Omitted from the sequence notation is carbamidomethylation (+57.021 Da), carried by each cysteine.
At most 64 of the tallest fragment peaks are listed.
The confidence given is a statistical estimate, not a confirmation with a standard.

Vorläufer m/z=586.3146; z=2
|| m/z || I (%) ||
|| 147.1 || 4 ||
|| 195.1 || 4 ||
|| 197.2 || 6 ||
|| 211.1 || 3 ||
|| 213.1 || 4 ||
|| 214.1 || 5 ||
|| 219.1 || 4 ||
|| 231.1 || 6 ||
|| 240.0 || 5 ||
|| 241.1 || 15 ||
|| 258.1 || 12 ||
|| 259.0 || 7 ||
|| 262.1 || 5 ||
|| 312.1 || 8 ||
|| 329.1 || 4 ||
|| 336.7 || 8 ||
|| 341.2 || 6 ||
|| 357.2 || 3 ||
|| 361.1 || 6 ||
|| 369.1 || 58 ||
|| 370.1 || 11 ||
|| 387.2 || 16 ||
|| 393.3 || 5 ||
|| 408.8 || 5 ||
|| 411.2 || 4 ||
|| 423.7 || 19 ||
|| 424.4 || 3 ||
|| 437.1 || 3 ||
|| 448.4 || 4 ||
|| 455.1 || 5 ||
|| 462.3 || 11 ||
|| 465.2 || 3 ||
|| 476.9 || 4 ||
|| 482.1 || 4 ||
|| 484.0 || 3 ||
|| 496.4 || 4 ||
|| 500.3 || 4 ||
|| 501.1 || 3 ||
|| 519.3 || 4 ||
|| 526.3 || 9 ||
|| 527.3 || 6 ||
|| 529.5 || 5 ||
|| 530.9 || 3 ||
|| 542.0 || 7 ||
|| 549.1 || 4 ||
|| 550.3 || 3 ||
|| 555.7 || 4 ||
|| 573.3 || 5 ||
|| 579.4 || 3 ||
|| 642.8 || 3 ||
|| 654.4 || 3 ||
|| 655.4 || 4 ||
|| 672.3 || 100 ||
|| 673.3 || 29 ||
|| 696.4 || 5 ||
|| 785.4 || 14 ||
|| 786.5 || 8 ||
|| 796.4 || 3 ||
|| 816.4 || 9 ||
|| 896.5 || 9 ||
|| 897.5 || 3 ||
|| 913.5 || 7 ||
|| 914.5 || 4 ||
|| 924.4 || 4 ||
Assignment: EEQIPLTVDK
Certainty: 0.99
PTMs: none
Theoretical neutral mass: 1170.6132 Da
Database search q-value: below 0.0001
Observed mass: 1170.615 Da
Assignments: 147.1 (y1), 231.1 (a2), 241.1 (b2-H2O), 262.1 (y2), 336.7 (y6++), 361.1 (y3), 369.1 (b3-H2O), 387.2 (b3), 462.3 (y4), 482.1 (b4-H2O), 500.3 (b4), 654.4 (y6-H2O), 655.4 (y6-NH3), 672.3 (y6), 673.3 (y6 iso1), 785.4 (y7), 786.5 (y7 iso1), 896.5 (y8-NH3), 897.5 (y8-NH3 iso1), 913.5 (y8), 914.5 (y8 iso1)

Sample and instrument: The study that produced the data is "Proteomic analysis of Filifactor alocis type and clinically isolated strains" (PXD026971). The sample material stems from Filifactor alocis. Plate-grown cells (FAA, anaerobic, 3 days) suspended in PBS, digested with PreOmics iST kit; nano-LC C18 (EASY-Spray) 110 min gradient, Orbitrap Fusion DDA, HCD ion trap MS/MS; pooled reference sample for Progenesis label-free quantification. Experimental condition: material: cells; medium: fastidious anaerobe agar; time: 3 days; extract: tryptic digest (PreOmics iST). The protease used was trypsin. Fragment spectra were generated by HCD and measured on Orbitrap Fusion. The fragment scans are low resolution (about ±0.5 m/z).